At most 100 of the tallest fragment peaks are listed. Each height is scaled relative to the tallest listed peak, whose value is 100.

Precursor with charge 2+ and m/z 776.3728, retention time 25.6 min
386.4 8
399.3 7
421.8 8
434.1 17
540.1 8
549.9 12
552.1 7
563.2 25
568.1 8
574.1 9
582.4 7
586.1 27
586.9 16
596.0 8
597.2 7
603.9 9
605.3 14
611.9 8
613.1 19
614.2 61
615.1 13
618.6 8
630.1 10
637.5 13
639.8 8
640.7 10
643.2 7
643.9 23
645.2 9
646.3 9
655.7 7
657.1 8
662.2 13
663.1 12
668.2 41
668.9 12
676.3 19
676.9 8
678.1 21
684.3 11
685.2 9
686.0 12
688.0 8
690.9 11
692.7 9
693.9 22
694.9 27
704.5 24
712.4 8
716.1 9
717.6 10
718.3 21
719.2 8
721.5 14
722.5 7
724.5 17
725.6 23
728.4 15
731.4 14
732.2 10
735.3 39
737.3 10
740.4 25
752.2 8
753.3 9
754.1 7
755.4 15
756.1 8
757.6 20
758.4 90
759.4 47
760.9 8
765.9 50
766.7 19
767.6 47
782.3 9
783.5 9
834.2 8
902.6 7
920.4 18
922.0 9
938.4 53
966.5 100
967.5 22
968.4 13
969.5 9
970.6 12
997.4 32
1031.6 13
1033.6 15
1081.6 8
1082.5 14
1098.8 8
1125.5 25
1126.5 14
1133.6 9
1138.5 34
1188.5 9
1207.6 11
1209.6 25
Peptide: EAAAAGDPSPAPPSGTR
Posterior probability: 0.99
PTMs: none
Elemental formula: C64H102N20O25
Calculated mass: 1550.7325 Da
Mass error: -0.9 ppm
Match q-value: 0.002
Residues whose order the peaks leave open: E1-A2, P8-S9, P10-A11, P12-R17
Assigned peaks: 586.1 b7, 605.3 y13^2, 614.2 y6, 615.1 y6 isotope, 676.3 y15^2, 752.2 b9-H2O, 767.6 parent-H2O^2, 782.3 y8, 920.4 b11-H2O, 938.4 b11, 966.5 y10, 967.5 y10 isotope, 1081.6 y11, 1138.5 y12, 1209.6 y13

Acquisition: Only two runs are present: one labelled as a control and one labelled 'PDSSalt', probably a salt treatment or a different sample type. Protein digestion was performed with trypsin. Tandem mass spectra were obtained by CID. MS2 resolution: low (0.5 m/z tolerance).